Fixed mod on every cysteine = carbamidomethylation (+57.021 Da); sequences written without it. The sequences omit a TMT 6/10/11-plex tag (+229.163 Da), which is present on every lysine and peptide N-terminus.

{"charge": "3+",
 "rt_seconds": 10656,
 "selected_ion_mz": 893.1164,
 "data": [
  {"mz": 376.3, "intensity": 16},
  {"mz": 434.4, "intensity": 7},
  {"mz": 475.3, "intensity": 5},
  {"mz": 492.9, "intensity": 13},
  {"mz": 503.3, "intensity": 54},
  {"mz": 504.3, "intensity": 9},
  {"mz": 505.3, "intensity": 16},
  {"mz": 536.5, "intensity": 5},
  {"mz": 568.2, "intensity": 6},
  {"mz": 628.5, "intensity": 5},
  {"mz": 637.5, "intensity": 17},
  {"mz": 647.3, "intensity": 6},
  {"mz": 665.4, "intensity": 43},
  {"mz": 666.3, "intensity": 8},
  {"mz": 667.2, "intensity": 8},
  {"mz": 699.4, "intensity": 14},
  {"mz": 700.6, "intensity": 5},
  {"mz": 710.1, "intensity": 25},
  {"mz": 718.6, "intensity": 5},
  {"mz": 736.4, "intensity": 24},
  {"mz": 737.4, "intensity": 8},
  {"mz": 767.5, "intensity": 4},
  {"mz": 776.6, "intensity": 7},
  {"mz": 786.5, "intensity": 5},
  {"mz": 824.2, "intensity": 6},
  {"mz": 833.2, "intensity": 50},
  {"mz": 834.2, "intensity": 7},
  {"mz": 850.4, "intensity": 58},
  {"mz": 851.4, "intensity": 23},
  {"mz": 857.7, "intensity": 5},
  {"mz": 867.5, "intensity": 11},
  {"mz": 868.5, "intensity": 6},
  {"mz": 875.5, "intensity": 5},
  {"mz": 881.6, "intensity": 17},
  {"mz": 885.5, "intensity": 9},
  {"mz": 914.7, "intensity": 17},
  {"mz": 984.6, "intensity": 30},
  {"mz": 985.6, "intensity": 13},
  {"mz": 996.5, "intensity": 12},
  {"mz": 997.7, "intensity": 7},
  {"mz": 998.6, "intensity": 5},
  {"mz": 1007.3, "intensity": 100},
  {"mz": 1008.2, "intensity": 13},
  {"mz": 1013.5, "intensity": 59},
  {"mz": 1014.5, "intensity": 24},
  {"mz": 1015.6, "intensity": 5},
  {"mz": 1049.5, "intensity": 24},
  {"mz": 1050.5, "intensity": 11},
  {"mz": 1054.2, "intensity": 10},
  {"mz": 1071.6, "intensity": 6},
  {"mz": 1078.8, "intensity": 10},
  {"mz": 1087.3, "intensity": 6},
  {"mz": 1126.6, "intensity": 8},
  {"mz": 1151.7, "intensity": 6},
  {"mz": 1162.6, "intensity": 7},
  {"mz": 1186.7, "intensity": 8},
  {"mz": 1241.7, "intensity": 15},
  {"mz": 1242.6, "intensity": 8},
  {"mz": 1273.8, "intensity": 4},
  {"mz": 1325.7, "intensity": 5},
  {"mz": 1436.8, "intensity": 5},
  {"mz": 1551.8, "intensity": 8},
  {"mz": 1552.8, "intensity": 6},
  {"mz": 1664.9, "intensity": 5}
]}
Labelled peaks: 376.3 = y1, 505.3 = y2, 665.4 = y3, 736.4 = y4, 850.4 = y5, 1013.5 = y6, 1126.6 = y7, 1241.7 = y8, 503.3 = b3, 699.4 = b5, 786.5 = b6, 885.5 = b7, 984.6 = b8, 492.9 = b8 2+, 1071.6 = b9, 1186.7 = b10, 1273.8 = b11, 637.5 = b11 2+, 1436.8 = b12, 1551.8 = b13, 776.6 = b13 2+, 1664.9 = b14, 833.2 = b14 2+, 914.7 = b15 2+, 1007.3 = b17 2+, 1151.7 = b19 2+, 647.3 = y3-H2O, 996.5 = y6-NH3, 867.5 = b7-H2O, 628.5 = b11-H2O 2+, 710.1 = b12-H2O 2+, 767.5 = b13-H2O 2+, 475.3 = a3, 504.3 = b3 isotope, 666.3 = y3 isotope, 700.6 = b5 isotope, 851.4 = y5 isotope, 868.5 = b7-H2O isotope, 985.6 = b8 isotope, 997.7 = y6-NH3 isotope, 1014.5 = y6 isotope, 1242.6 = y8 isotope, 1552.8 = b13 isotope
Putative peptide: SSVPVSVVSDSYDIYNACEK [99%]
Modified residues: only the fixed ones
Chemical formula: C111[13C]8H187N25[15N]2O40S
Calculated monoisotopic mass: 2676.3358 Da
Share of listed intensity explained: 82%
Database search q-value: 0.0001
Protein: Nicotinamide phosphoribosyltransferase (Nampt, Q80Z29)
Species: Rattus norvegicus
Cleavage: one end was not made by the enzyme
Stretches of unproven order: S1-V3, P4-V5

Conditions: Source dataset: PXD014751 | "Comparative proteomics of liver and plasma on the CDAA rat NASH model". The sample was taken from Rattus norvegicus. Experimental condition: strain: Han Wistar (RjHan:WI); time: 12 weeks on diet; diet: CDAA and CSAA animals mixed in one TMT plex. Protein cleavage by trypsin. Data were collected with CID fragmentation on Orbitrap Fusion Lumos. Fragment masses are of low resolution, good to about 0.5 m/z.